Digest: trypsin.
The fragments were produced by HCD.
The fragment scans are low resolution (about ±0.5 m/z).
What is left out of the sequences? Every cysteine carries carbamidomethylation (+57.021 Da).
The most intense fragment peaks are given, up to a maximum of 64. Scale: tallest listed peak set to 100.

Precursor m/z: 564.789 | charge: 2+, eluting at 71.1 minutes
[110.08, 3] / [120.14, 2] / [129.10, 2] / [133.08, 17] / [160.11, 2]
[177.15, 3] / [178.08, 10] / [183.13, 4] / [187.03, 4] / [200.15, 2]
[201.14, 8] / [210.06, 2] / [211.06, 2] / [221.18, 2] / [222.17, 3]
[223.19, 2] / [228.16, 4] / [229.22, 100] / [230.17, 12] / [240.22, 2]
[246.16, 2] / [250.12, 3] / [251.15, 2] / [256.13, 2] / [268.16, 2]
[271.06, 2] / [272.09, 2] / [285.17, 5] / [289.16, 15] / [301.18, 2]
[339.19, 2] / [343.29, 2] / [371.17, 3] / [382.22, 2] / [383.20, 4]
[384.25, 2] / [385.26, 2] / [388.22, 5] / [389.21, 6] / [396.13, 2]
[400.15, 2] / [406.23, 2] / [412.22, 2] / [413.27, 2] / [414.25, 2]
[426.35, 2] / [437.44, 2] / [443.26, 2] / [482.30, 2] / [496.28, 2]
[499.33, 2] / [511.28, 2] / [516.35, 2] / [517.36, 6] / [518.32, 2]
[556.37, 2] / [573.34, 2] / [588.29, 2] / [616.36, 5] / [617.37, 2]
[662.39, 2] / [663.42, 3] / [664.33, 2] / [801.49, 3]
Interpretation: DLCQVQGVPL
Confidence in the match: almost certain, 99%
Intensity explained: 46%
Bond coverage: 4 of 9
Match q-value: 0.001
Termini: one end was not made by the enzyme
Residues whose order the peaks leave open: D1-C3, Q6-G7, V8-L10
Assignments: 201.14: a2, 229.22: y2 or b2, 371.17: b3-18, 389.21: b3, 496.28: y5-17, 499.33: b4-18, 517.36: b4, 518.32: b4+i, 616.36: b5, 617.37: b5+i, 801.49: b7